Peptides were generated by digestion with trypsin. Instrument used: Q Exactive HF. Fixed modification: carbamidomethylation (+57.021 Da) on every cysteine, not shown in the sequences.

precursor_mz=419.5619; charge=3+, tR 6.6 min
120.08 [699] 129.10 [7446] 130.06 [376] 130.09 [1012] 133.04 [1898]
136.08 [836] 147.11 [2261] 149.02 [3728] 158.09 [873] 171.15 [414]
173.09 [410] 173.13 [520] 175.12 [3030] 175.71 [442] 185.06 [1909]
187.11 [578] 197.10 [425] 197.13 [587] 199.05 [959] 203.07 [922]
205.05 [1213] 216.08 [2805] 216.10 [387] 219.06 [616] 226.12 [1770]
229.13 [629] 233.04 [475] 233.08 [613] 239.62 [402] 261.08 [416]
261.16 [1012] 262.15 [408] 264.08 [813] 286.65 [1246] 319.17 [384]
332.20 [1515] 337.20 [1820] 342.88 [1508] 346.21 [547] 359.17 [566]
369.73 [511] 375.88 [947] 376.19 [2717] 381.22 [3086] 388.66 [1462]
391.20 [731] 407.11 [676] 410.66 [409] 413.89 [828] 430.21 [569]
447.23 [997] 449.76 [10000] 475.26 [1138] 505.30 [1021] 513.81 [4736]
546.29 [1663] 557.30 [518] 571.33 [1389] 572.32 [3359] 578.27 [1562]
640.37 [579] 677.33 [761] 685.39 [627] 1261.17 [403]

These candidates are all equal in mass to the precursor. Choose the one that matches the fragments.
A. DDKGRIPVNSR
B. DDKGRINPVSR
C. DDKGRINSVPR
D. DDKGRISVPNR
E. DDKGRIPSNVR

A: DDKGRIPVNSR.

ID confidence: confident, 99%
Ions assigned:
- 158.09: y1-NH3
- 175.12: y1
- 203.07: a2
- 229.13: y4-H2O²⁺
- 262.15: y2
- 286.65: b5²⁺
- 342.88: y9³⁺
- 359.17: y3-NH3
- 376.19: y3
- 381.22: y10³⁺
- 413.89: parent-NH3³⁺
- 449.76: y8²⁺
- 475.26: y4
- 505.30: y9-NH3²⁺
- 513.81: y9²⁺
- 571.33: y10²⁺
- 572.32: y5
- 685.39: y6